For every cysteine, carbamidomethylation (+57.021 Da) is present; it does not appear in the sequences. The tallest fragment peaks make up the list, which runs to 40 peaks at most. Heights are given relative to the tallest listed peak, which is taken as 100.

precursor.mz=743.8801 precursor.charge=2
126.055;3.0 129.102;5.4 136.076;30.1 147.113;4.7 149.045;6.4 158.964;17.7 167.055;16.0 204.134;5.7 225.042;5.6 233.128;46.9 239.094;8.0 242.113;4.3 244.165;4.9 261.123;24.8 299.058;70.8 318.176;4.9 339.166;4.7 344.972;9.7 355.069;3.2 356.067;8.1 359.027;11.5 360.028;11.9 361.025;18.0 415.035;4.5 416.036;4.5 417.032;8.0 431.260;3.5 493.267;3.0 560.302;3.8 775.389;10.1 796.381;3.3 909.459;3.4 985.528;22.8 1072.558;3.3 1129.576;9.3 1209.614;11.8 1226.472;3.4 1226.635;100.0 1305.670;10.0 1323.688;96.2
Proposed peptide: YPPGSPISQELNGK (prob. 99%)
Mods: none
Chemical formula: C66H103N17O22
Monoisotopic mass: 1485.7464 Da
Precursor mass error: -0.5 ppm
Explained intensity: 65%
Bonds covered: 11 of 13
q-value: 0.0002
Source protein: Uncharacterized protein (NVIE_001500, A0A060HFG1)
Location: 54-67
Species: Nitrososphaera viennensis
Neutral mass: 1485.746 Da
Peaks accounted for: 129.102: y1-H2O+; 136.076: Y immonium; 147.113: y1+; 204.134: y2+; 233.128: a2+; 242.113: internal PGS; 261.123: b2+; 318.176: y3+; 339.166: internal PPGS; 431.260: y4+; 493.267: y9++; 560.302: y5+; 775.389: y7+; 985.528: y9+; 1072.558: y10+; 1129.576: y11+; 1209.614: y12-NH3+; 1226.635: y12+; 1305.670: y13-H2O+; 1323.688: y13+

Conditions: The sample was obtained from Nitrososphaera viennensis EN76. Membrane fractions were isolated by ultracentrifugation, solubilised with DDM and separated by 3-12% BN-PAGE or 15% SDS-Tricine-PAGE. Gel bands were reduced, alkylated and digested with trypsin, chymotrypsin or GluC, then desalted on C18 StageTips. Analysis by nanoLC-MS/MS on a Q Exactive HF-X with HCD. Conditions of this sample: strain: EN76; material: membrane fraction; medium: freshwater medium with ammonium chloride and pyruvate; setting: continuous bioreactor culture; extract: n-dodecyl-beta-D-maltoside solubilised membrane proteins, gel bands. Digestion protease: trypsin. Peaks come from MaxQuant's processed lists, in which most multiply charged fragments are given as 1+.